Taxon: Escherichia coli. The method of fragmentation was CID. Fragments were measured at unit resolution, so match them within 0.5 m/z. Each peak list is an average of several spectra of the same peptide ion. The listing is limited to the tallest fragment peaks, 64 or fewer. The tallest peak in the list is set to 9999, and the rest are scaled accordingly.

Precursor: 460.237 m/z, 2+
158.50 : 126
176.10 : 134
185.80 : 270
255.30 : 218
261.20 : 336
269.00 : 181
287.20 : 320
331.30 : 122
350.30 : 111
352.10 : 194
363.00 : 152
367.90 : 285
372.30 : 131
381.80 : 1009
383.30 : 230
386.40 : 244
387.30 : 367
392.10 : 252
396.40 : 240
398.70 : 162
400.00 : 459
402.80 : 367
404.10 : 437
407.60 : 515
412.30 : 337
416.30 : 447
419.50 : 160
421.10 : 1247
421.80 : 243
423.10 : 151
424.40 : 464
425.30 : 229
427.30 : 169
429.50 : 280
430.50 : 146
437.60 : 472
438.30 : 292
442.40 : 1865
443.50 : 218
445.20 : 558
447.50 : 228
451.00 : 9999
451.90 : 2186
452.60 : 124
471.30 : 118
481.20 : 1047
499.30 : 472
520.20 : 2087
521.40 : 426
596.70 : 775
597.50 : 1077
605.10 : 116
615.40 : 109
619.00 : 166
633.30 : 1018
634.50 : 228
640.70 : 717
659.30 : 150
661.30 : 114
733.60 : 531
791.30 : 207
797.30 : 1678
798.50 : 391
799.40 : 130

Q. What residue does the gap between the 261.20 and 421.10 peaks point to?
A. The difference is 159.90, which corresponds to cysteine (C) with carbamidomethylation, residue mass 160.03.

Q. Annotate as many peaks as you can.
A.
261.20	y(2)
421.10	y(3)
520.20	y(4)
633.30	y(5)
791.30	y(7)
287.20	b(4)
499.30	b(6)
404.10	y(3)-NH3
481.20	b(6)-H2O
451.00	parent-H2O^2

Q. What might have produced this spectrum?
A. AGGTLVC(cam)NK
Probability: 99%
Alternatives: nothing close

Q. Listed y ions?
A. y2, y3, y4, y5 and y7.

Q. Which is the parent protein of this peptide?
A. Lysine-sensitive aspartokinase 3 (lysC, P08660), residues 284 to 292.

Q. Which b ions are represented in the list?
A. b4 and b6.